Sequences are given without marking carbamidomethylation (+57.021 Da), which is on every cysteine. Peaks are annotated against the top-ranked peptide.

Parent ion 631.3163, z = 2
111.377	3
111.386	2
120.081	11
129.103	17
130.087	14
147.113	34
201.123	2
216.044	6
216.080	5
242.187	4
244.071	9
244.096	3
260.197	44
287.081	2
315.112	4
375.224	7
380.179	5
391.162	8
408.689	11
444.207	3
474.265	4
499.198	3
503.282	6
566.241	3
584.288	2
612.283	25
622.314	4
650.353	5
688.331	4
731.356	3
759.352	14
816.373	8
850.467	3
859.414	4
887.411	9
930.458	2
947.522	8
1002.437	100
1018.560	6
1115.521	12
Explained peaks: no ion series assigned
Potential peptides: unassigned

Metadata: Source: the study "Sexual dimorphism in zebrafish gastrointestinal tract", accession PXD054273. Organism(s): Danio rerio. Sample details: material: gastrointestinal tract. The digestion used trypsin. Mass spectrometer: Q Exactive HF. Fragmentation method: HCD.